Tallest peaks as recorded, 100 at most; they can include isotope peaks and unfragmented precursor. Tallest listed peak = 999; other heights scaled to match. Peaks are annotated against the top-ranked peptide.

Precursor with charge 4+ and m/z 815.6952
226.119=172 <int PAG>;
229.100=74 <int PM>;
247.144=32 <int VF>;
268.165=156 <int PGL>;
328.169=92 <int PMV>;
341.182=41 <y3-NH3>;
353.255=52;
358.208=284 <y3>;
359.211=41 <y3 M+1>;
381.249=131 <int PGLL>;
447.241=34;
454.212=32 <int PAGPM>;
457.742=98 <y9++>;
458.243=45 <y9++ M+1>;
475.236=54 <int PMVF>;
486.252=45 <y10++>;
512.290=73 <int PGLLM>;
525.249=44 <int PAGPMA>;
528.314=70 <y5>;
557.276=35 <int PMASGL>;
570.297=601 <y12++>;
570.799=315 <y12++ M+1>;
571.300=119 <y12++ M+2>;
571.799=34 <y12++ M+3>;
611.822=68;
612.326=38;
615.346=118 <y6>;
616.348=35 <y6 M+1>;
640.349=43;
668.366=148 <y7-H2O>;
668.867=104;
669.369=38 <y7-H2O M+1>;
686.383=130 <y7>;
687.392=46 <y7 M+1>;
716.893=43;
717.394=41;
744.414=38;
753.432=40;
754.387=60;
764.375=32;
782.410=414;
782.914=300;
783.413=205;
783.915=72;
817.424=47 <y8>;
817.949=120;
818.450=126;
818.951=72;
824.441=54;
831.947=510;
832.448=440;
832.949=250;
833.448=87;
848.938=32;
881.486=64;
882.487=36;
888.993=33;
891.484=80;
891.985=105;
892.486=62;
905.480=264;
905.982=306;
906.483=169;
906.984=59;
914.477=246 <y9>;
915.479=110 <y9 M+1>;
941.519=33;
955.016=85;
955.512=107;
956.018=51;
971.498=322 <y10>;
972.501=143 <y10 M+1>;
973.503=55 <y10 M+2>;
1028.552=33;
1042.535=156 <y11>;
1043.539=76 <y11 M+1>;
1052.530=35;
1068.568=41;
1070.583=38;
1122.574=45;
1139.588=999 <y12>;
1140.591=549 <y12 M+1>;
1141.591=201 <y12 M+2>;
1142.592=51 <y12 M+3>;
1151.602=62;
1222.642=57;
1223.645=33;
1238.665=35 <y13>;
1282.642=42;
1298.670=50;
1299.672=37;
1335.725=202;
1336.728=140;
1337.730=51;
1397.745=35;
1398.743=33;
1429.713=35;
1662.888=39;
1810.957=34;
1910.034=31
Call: IVPGLLMGALQFGHLPMVFVPAGPMASGLPNK
Certainty: very high
Mods: none | Theoretical neutral mass: 3258.7484 Da | Share of listed intensity explained: 51% | Cleavages seen: 10 of 31 | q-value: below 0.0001 | Source protein: Phosphogluconate dehydratase (edd1, Q0KCF2) | Position in protein: 161-192 | Species: Cupriavidus necator | Order not shown by the fragments: I1-F19, G28-L29, P30-K32

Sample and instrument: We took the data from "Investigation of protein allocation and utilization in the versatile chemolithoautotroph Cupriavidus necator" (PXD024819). The sample was obtained from Cupriavidus necator H16. The sample: strain: H16 (DSM 428); genome: GCA_000009285.2; material: whole cells; setting: chemostat steady state; medium: minimal medium, ammonium limitation (fructose carbon source); dilution rate: 0.25 per hour. Proteolysis: trypsin. Run on Q Exactive HF, fragmented with HCD.